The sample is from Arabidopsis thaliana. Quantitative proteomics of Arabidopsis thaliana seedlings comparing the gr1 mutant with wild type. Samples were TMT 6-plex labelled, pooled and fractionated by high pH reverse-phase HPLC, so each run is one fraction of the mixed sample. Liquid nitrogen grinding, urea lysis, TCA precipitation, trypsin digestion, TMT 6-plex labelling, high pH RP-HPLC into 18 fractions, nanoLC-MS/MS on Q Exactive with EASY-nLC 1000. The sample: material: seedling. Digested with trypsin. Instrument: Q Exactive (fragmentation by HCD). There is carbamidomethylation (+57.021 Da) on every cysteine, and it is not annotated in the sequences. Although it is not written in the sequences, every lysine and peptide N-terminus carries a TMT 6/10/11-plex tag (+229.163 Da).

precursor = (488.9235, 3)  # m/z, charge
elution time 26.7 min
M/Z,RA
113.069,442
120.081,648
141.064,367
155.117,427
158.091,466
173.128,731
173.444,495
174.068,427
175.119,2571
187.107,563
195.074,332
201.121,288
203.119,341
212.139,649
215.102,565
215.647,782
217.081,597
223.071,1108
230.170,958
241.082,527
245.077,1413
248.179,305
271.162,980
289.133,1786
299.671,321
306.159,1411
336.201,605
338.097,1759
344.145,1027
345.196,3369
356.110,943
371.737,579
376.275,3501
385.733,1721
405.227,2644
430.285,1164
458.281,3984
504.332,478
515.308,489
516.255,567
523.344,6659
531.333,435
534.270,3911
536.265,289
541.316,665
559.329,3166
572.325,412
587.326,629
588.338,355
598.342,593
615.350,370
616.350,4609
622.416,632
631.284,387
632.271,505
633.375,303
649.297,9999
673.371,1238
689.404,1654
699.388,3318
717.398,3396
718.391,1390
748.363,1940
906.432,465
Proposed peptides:
* DITGTVDEVMR | firm
PTMs: only the fixed ones
Calculated monoisotopic mass: 1463.7493 Da
Mass error: -0.4 ppm
Matched intensity: 66%
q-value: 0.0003
Observed mass: 1463.749 Da
Stretches of unproven order: none
Ions assigned: y1-NH3 158.091, internal TV-CO 173.128, y1 175.119, internal VD-CO 187.107, internal TV 201.121, y3 2+ 203.119, internal VD 215.102, internal DE-CO 217.081, intact tag 230.170, internal DE 245.077, y2-NH3 289.133, y2 306.159, internal VDE 344.145, b1 345.196, y3 405.227, a2 430.285, b2 458.281, y4-H2O 516.255, a3 531.333, y4 534.270, b3-H2O 541.316, b3 559.329, b4-H2O 598.342, b4 616.350, y5-H2O 631.284, y5-NH3 632.271, y5 649.297, a5 689.404, b5-H2O 699.388, b5 717.398, y6 748.363, y8 906.432